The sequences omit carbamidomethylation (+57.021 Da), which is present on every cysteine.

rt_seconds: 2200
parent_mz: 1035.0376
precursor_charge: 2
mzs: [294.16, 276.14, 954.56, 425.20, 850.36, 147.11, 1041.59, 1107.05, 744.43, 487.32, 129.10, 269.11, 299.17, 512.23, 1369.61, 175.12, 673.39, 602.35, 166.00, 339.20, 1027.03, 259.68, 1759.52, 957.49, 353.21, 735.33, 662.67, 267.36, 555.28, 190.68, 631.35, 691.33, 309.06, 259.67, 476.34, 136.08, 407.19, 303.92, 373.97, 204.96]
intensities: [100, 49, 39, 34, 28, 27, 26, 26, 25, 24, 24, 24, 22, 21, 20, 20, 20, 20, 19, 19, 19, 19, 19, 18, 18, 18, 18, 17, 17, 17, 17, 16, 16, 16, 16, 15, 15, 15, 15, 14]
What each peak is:
147.11	y1
487.32	y4
602.35	y5
673.39	y6
744.43	y7
954.56	y9
1041.59	y10
294.16	b3
425.20	b4
512.23	b5
276.14	b3-H2O
129.10	a2
269.11	internal-HM
Hits:
1) GVHMSTSNTISPLAADLNLK: 0.99
PTMs: none | Calculated monoisotopic mass: 2068.0623 Da | Error: -0.8 ppm | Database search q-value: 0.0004

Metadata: Digestion: trypsin. Spectra from Orbitrap Fusion.